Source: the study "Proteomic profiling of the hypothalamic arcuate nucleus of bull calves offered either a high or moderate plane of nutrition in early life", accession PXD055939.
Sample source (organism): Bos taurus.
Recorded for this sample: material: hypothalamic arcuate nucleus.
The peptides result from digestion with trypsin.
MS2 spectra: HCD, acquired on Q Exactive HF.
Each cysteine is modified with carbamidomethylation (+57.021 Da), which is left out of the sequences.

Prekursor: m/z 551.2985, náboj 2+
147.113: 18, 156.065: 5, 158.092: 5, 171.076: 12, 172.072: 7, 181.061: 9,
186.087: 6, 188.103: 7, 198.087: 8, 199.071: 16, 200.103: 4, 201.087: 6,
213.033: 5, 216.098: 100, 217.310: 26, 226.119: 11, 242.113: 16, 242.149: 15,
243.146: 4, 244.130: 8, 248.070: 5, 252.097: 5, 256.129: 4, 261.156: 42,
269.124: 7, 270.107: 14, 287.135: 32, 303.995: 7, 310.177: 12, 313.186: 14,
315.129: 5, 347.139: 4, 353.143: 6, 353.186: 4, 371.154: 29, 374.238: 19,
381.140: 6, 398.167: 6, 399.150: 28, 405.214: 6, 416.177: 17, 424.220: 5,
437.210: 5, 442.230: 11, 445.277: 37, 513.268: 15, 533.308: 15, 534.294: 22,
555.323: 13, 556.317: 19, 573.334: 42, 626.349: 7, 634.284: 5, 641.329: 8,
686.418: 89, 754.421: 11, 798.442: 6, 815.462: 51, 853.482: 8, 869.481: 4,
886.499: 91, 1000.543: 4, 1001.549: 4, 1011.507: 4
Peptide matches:
1. TNAEIQAINK | 99%
PTMs: none | Elemental formula: C46H80N14O17 | Theoretical neutral mass: 1100.5826 Da | Mass error: -0.1 ppm | Share of listed intensity explained: 69% | Bonds covered: 9 of 9 | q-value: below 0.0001 | Protein's organism: Bos taurus
Peak identities: y(1) = 147.113 | int(NA-CO) = 158.092 | int(NA) = 186.087 | a(2) = 188.103 | b(2)-H2O = 198.087 | b(2)-NH3 = 199.071 | int(QA) = 200.103 | int(AE) = 201.087 | b(2) = 216.098 | int(IQ) = 242.149 | y(2)-H2O = 243.146 | y(2)-NH3 = 244.130 | y(2) = 261.156 | b(3)-H2O = 269.124 | b(3)-NH3 = 270.107 | b(3) = 287.135 | int(IQA) = 313.186 | int(NAE) = 315.129 | y(3) = 374.238 | b(4)-H2O = 398.167 | b(4)-NH3 = 399.150 | b(4) = 416.177 | int(AEIQ) = 442.230 | y(4) = 445.277 | y(5) = 573.334 | y(6) = 686.418 | y(7)-NH3 = 798.442 | y(7) = 815.462 | y(8) = 886.499 | y(9) = 1000.543 | y(9) isotope = 1001.549